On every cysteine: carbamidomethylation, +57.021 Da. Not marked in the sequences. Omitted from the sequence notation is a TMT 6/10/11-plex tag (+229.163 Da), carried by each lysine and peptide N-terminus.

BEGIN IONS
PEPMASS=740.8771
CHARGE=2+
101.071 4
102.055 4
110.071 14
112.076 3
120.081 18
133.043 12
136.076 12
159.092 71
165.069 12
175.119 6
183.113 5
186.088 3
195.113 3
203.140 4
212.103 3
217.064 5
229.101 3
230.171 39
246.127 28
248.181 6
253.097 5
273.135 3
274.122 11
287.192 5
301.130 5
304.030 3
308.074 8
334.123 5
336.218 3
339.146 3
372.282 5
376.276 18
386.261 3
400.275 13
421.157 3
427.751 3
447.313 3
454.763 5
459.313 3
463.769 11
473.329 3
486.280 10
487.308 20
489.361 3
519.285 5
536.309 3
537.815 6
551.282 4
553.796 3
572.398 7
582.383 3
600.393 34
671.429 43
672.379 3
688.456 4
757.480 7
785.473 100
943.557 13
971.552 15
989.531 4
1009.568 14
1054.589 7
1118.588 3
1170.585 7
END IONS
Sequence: GISLANWM[+15.9949]CLA 99%
Mods: oxidation on M8
Molecular formula: C62[13C]4H106N15[15N]O18S2
Calculated monoisotopic mass: 1479.7417 Da
Explained intensity: 68%
Taxon: Homo sapiens
Neutral mass: 1479.740 Da
Peak assignments:
785.473	b6
159.092	imm(W)
671.429	b5
230.171	tag ion
600.393	b4
246.127	CL-CO internal
487.308	b3
971.552	b7
400.275	b2
943.557	a7
133.043	imm(C(cam))
274.122	CL internal
308.074	M[+15.9949]C internal
1054.589	b8-CH4SO
757.480	a6
572.398	a4
287.192	b1
372.282	a2
301.130	NW internal
334.123	WM[+15.9949] internal
203.140	y2
421.157	M[+15.9949]CL internal
582.383	b4-H2O
273.135	NW-CO internal
459.313	a3
186.088	AN internal
1118.588	b8

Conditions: Source species: Homo sapiens. Sample conditions: material: esophageal biopsy; multiplexed: Barrett's esophagus, paired adjacent normal and non-Barrett's control biopsies. The digesting enzyme was trypsin. Analysis was carried out on Q Exactive HF-X. Charge deconvolution was applied to those fragments whose charge was readable.